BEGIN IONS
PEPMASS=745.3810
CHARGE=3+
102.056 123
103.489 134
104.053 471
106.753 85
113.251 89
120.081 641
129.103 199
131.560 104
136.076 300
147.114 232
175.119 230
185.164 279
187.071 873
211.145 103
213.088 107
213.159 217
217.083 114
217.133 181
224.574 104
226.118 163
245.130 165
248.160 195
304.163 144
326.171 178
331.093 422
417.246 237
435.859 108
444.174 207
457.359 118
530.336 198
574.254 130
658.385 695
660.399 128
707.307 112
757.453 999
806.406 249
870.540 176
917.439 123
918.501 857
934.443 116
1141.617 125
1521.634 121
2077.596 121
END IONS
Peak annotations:
y1+ 175.119
y2+ 304.163
y3+ 417.246
y4+ 530.336
y5+ 658.385
y6+ 757.453
y7+ 870.540
b2+ 187.071
E immonium 102.056
F immonium 120.081
Peptide call: GEETPFTPTTDSTLVQLLER, 90%
Chemical formula: C97H156N24O36
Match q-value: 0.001
Order not fixed by the main ion series: G1-E2, E3-T13

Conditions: The sample derives from Trypanosoma brucei. Sample details: material: cells; time: bloodstream form. Peptides were generated by digestion with trypsin. Acquisition was done on Q Exactive. The peak lists were processed by MaxQuant, which moves fragments of known charge to their 1+ m/z.